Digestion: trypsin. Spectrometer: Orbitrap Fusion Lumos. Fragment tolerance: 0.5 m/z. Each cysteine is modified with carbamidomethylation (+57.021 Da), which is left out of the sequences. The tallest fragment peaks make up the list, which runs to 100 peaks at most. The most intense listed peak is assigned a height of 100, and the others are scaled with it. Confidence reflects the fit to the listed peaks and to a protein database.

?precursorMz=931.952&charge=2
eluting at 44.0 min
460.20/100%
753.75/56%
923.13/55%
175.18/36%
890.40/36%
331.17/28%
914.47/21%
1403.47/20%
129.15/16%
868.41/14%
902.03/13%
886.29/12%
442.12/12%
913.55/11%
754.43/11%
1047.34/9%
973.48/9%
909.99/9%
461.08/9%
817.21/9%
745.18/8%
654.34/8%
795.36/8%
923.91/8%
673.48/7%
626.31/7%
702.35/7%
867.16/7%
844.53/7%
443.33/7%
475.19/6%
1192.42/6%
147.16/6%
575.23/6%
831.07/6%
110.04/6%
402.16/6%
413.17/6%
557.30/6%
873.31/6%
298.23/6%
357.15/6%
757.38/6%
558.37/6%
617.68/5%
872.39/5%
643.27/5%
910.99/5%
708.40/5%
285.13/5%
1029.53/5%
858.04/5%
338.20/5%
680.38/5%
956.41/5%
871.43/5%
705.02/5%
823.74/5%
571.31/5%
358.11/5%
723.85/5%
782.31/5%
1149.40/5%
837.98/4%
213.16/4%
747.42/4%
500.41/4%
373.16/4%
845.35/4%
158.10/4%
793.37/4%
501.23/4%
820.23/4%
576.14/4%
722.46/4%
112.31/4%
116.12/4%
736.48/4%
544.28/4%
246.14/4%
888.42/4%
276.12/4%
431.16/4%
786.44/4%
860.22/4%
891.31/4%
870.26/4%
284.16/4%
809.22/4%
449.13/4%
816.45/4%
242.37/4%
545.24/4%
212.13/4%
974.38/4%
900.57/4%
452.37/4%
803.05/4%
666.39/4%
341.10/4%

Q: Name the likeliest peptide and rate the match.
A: IKDCHYRPAFDEGVR 98%

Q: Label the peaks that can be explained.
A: 110.04 (H immonium), 158.10 (y1-NH3), 175.18 (y1), 331.17 (y3), 357.15 (b3), 442.12 (y4-H2O), 460.20 (y4), 461.08 (y4 isotope), 557.30 (y5-H2O), 575.23 (y5), 626.31 (a5), 654.34 (b5), 722.46 (y6), 753.75 (y12 2+), 793.37 (y7), 817.21 (b6), 872.39 (y8-H2O), 890.40 (y8), 891.31 (y8 isotope), 923.13 (parent-H2O 2+), 956.41 (b7-NH3), 973.48 (b7), 974.38 (b7 isotope), 1029.53 (y9-NH3), 1403.47 (b11)

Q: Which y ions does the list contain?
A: y1, y3, y4, y5, y6, y7, y8 and y12.

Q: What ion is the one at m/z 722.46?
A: The ion at m/z 722.46 is y6, corresponding to the last 6 residues (FDEGVR), charge 1+.

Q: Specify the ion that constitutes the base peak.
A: At m/z 460.20 the ion is y4, which denotes the last 4 residues (EGVR), charge 1+.